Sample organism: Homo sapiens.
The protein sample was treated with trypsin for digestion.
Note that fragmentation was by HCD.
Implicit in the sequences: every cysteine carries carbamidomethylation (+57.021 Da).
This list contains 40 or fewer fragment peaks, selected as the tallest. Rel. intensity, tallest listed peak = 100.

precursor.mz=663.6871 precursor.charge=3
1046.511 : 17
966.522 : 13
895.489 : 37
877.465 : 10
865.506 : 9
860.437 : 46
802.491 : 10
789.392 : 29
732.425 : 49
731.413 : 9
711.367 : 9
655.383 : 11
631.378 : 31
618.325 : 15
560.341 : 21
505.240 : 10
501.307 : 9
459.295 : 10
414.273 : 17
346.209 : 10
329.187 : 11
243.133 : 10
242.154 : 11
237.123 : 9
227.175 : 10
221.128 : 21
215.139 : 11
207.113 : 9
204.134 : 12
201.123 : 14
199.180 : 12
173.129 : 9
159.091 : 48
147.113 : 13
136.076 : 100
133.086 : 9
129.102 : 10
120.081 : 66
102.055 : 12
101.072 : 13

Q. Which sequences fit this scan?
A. TFQQILEYAYTATLQAK
Estimated confidence: 99%

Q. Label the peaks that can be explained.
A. 136.076 imm. Y; 120.081 imm. F; 732.425 y_7; 895.489 y_8; 631.378 y_6; 221.128 a_2; 560.341 y_5; 618.325 b_5; 201.123 y_2-NH3; 966.522 y_9; 101.072 imm. Q; 147.113 y_1; 102.055 imm. E; 199.180 internal IL-CO; 215.139 internal TL; 129.102 y_1-H2O; 346.209 y_3; 227.175 internal IL; 459.295 y_4; 243.133 internal LE; 505.240 b_4; 731.413 b_6

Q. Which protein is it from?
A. Zinc finger and BTB domain-containing protein 16 (ZBTB16, Q05516), residues 79 to 95.

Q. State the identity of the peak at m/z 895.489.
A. Assignment for m/z 895.489: y_8, i.e. the last 8 residues (YTATLQAK), charge 1+.

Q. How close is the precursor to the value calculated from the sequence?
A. The calculated m/z comes out at 663.6824, for an error of +7.0 ppm.